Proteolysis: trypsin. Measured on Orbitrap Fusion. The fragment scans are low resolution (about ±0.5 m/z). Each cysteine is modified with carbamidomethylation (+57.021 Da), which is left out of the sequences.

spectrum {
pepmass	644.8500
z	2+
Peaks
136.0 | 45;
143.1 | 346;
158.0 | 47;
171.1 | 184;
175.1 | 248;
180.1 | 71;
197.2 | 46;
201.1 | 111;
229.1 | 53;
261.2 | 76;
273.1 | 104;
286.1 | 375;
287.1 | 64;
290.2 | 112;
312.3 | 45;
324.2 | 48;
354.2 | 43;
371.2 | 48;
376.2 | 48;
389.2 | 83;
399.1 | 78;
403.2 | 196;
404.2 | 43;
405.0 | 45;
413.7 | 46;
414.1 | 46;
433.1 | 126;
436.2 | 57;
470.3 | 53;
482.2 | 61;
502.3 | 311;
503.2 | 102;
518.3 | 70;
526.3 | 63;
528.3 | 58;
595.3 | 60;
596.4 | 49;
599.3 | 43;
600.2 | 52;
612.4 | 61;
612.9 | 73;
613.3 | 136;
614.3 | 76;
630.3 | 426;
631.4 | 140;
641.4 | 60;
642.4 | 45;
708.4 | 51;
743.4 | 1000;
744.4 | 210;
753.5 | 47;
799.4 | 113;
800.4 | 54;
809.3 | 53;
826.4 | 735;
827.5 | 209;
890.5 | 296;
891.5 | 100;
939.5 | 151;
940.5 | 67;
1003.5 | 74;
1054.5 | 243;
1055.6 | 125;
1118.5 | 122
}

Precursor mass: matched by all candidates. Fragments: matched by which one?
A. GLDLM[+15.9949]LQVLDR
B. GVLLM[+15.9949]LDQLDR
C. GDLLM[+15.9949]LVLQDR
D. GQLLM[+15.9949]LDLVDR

A, namely GLDLM[+15.9949]LQVLDR.

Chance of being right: 0.99
Peaks accounted for:
a2: 143.1
y1-NH3: 158.0
b2: 171.1
y1: 175.1
y2-NH3: 273.1
b3: 286.1
y2: 290.2
a4: 371.2
b4: 399.1
y3: 403.2
y3 M+1: 404.2
y4: 502.3
y4 M+1: 503.2
a5: 518.3
b5-H2O: 528.3
y5-H2O: 612.4
y5-NH3: 613.3
y5: 630.3
y5 M+1: 631.4
b6-H2O: 641.4
y6: 743.4
y6 M+1: 744.4
y7: 890.5
y7 M+1: 891.5
y8: 1003.5
y9: 1118.5